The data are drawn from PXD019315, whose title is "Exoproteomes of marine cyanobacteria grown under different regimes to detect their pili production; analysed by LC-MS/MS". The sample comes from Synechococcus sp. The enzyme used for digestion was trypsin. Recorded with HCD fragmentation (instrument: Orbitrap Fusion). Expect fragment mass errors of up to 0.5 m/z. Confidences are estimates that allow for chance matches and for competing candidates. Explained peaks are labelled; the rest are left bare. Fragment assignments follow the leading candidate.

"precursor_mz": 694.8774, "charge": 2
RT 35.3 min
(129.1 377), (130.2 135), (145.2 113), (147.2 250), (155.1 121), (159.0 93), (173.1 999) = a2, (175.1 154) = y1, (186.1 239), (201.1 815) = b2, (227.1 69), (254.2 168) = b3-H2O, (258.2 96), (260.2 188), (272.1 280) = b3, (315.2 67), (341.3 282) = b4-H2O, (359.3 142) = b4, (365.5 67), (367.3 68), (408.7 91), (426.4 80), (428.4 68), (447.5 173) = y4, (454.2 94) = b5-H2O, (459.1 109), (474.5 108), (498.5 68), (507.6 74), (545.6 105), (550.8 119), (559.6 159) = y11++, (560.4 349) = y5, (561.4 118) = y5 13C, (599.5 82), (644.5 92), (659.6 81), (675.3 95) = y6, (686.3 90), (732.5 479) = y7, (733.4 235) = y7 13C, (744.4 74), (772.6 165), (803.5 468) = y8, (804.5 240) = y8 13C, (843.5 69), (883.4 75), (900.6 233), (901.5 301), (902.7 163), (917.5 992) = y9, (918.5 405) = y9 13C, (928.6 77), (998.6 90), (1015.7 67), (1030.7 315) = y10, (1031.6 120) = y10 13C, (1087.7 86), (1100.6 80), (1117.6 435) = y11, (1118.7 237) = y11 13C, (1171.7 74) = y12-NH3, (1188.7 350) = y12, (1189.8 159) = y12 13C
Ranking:
1. SLASLNAGDLSGKR (0.99)
Elemental formula: C57H101N19O21 | Precursor error: -1.2 ppm | Explained intensity: 65% | Backbone bonds with an ion: 10 of 13 | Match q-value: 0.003 | Neutral mass: 1387.740 Da | Order taken from the database: S1-L2, S11-K13